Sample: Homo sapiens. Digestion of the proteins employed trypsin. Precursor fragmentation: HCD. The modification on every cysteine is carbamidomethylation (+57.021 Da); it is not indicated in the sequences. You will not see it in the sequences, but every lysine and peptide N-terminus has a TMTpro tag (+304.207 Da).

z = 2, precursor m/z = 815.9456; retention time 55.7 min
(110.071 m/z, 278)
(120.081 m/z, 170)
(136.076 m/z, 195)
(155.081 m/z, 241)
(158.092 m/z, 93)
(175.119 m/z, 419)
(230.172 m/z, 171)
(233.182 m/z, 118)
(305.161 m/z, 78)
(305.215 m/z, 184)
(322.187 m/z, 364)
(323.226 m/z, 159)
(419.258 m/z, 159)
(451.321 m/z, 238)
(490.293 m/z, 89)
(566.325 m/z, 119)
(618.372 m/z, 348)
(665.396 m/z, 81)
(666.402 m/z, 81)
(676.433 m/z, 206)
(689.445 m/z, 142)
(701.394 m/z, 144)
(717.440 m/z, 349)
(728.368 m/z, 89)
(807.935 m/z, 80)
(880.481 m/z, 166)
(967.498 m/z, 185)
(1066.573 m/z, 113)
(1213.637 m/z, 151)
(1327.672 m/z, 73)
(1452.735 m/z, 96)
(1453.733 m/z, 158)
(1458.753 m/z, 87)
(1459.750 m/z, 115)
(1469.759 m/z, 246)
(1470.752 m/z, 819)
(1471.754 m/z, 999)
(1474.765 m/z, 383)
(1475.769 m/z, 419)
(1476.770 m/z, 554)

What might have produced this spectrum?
{"NFVSAGIQTSFR": "99%"}

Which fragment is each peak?
175.119 y1, 322.187 y2, 419.258 b1, 566.325 b2, 665.396 b3, 880.481 b6, 158.092 y1-NH3, 305.161 y2-NH3, 120.081 F immonium, 305.215 whole tag

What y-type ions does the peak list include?
y1 and y2.

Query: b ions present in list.
b1, b2, b3 and b6.

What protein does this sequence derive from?
Probable ATP-dependent RNA helicase DDX5 (DDX5, P17844), residues 548 to 559.